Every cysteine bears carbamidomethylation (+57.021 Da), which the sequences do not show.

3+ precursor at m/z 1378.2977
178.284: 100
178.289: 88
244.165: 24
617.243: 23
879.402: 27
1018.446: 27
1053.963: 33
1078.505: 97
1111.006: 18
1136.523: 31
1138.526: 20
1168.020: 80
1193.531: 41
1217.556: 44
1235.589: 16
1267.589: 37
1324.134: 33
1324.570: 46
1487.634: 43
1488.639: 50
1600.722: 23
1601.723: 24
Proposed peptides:
#1 TYLNGDHVTHPDFM(ox)LYDALDVVLYMDPMCLDAFPK 0.90
Elemental formula: C187H274N42O56S4; Precursor error: -1.3 ppm; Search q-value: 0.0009; Protein match: Glutathione S-transferase class-mu 26 kDa isozyme (P08515); Observed mass: 4131.871 Da; Residues whose order the peaks leave open: T1-H10, D12-L15, Y16-D17, L19-D20, P27-F33, P34-K35
Identified fragments: y2 at 244.17, internal PMCLD at 617.24, b15++ at 879.40, b17++ at 1018.45, b18++ at 1053.96, y9 at 1078.51, b10 at 1138.53, b20++ at 1168.02, y10 at 1193.53, b21++ at 1217.56, b11 at 1235.59, y11 at 1324.57, y12 at 1487.63, y12 isotope at 1488.64, y13 at 1600.72, y13 isotope at 1601.72

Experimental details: The sample is from Escherichia coli. Sample details: run type: fraction series; strain: K12; material: affinity pull-down eluate from cell lysate; genotype: SPA-tagged yacL; treatment: anti-FLAG pull-down, bait YacL; extract: sulfo-SDA crosslinked tryptic peptides, peptide size exclusion fraction; fraction: SEC fraction 05. Enzymatic digestion was performed using trypsin. Instrument | Orbitrap Fusion Lumos.